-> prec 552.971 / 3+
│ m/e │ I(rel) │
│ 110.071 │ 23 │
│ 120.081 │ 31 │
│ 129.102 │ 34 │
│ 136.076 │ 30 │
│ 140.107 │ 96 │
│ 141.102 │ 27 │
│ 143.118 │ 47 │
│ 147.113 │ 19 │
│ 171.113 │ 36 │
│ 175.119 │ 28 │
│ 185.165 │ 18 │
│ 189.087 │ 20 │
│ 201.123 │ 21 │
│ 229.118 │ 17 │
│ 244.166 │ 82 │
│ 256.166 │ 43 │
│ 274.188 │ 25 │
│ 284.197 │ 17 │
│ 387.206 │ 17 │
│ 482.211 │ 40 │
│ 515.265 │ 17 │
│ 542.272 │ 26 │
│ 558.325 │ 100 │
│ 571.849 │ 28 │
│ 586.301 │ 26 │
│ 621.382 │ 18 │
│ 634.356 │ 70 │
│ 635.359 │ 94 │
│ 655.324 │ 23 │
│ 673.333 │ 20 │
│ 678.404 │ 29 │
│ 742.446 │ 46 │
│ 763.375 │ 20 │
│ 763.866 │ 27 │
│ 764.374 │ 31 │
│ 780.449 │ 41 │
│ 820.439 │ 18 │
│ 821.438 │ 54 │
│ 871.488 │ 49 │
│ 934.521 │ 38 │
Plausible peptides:
* AK[Propionyl]MQASIEK[Propionyl]GGSLPK: 85%
Elemental formula: C72H125N19O23S
Theoretical neutral mass: 1655.8916 Da
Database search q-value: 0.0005
Source protein: Nucleophosmin (NPM1, P06748)
Protein positions: 249-263
Organism: Homo sapiens
Observed mass: 1655.891 Da
Order not shown by the fragments: A1-K2, G10-L13
Explained peaks:
147.113 y(1)
244.166 y(2)
558.325 y(6)
742.446 y(7)
871.488 y(8)
256.166 b(2)
387.206 b(3)
515.265 b(4)
586.301 b(5)
673.333 b(6)
129.102 y(1)-18
655.324 b(6)-18

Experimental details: Species in the dataset: Escherichia coli and Homo sapiens. The enzyme used for digestion was trypsin. Spectra were acquired by HCD fragmentation; the instrument was Orbitrap Eclipse.